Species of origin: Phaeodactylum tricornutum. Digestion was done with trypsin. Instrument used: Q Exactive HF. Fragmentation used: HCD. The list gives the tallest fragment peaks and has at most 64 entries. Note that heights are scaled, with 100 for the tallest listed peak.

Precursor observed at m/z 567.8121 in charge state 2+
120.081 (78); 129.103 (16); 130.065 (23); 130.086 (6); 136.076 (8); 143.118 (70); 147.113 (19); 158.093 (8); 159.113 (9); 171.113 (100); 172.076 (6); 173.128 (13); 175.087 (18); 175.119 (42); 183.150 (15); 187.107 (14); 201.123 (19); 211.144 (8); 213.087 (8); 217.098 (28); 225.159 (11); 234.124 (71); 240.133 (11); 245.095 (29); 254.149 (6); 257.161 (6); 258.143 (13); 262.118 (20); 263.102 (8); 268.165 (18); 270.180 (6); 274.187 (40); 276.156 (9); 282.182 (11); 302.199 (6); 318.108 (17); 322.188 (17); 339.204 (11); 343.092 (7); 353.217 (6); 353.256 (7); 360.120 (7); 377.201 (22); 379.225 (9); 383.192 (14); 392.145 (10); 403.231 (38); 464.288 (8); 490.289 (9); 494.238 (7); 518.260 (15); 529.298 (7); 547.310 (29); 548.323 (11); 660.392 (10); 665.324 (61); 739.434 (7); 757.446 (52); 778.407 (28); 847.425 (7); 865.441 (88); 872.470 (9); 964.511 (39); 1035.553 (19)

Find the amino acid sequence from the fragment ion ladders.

The precursor's neutral mass is 1133.610 Da, given m/z 567.8121 and charge 2+.

In the y series, reading runs from the C-terminus and begins at water plus a proton (19.018):
y1 175.119: +156.101 = R
y2 274.187: +99.068 = V
y3 403.231: +129.044 = E
y4 518.260: +115.029 = D
y5 665.324: +147.064 = F
y6 778.407: +113.083 = L/I
y7 865.441: +87.034 = S
y8 964.511: +99.070 = V
y9 1035.553: +71.042 = A
MH+ - last y ion: 99.06 = V

b ladder, read from the N-terminal end, beginning with a proton (1.007):
b2 171.113: +170.106 = possibly A + V, or G + L/I (order not shown)
b3 270.180: +99.067 = V

The matching peptide is VAVSIFDEVR; 1133.608 Da is its calculated mass. Note that the steps do not separate L from I.

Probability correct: 99%
Labelled peaks: immonium F 120.081, a2 143.118, y1-NH3 158.093, int(VS-CO) 159.113, b2 171.113, int(SI-CO) 173.128, y1 175.119, int(VS) 187.107, int(SI) 201.123, int(AVS-H2O) 240.133, y2-NH3 257.161, int(AVS) 258.143, int(FD) 263.102, b3 270.180, y2 274.187, b4-H2O 339.204, int(FDE) 392.145, y3 403.231, y4 518.260, y5 665.324, y6 778.407, y7-H2O 847.425, y7 865.441, y8 964.511, y9 1035.553